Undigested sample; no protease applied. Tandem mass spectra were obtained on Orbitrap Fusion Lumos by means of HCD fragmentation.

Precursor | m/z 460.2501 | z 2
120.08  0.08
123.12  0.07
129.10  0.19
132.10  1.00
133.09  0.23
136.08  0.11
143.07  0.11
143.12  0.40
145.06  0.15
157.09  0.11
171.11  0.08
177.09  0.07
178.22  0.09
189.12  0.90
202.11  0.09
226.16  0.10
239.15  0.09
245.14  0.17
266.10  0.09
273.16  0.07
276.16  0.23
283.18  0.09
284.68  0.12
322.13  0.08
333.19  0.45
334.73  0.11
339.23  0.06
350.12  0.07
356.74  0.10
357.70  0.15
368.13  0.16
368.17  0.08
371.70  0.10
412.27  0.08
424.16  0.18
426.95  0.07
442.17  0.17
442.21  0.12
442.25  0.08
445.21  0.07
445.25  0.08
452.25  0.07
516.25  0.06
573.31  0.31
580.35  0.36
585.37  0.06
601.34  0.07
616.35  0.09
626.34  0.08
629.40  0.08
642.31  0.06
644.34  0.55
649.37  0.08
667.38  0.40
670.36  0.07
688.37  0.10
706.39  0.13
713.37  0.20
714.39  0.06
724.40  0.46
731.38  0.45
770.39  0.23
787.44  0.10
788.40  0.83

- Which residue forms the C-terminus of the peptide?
  Leucine or isoleucine, symbol L/I.

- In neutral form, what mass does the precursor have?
  Taking the proton mass 1.00728 off the m/z and then multiplying by 2 gives 918.486 Da.

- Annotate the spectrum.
    132.10 y1
  145.06 SG internal
  171.11 y2-H2O
  189.12 y2
  226.16 b2
  276.16 y3
  442.21 b4-H2O
  445.21 PM[Oxidation]SL internal
  516.25 PM[Oxidation]SLA internal
  573.31 b5
  580.35 b6-CH4SO
  616.35 a6
  626.34 b6-H2O
  644.34 b6
  667.38 b7-CH4SO
  713.37 b7-H2O
  724.40 b8-CH4SO
  731.38 b7
  770.39 b8-H2O
  788.40 b8

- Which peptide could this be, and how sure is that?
  KPM[Oxidation]SLASGL, probability 99%